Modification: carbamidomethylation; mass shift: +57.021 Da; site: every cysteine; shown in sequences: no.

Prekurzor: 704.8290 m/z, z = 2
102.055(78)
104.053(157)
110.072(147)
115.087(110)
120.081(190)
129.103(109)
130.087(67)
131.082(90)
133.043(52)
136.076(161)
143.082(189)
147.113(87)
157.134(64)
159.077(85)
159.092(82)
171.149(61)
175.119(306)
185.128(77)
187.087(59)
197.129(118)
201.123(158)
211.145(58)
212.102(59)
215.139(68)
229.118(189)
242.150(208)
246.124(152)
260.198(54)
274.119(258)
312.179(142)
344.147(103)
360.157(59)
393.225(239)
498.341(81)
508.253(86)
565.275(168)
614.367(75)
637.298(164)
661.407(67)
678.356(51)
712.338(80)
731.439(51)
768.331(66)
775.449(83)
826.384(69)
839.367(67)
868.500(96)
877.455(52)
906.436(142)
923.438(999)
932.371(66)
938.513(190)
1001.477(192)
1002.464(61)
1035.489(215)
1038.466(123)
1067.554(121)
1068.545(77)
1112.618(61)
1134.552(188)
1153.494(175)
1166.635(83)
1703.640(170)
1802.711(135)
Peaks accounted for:
mz,ion
175.119,y1+
393.225,y3+
508.253,y4+
565.275,y5+
712.338,y6+
826.384,y7+
923.438,y8+
1038.466,y9+
1153.494,y10+
143.082,b2+
115.087,a2+
344.147,internal-LDD
120.081,immonium F
Ranked matches:
  AALDDPNFGDAFR [firm]
Molecular formula: C62H89N17O21; Share of listed intensity explained: 34%; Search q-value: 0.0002; Protein's organism: Trypanosoma brucei; Precursor neutral mass: 1407.643 Da; Residues the ladder does not order: A11-F12

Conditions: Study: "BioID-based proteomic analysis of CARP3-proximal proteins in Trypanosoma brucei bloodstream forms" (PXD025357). This sample is of Trypanosoma brucei origin. Sample details: material: cells; time: bloodstream form. enzyme=trypsin. Measurements were performed with Q Exactive as the instrument. These are deconvoluted peaks, so an ion of higher charge, the precursor included, can appear at its 1+ m/z.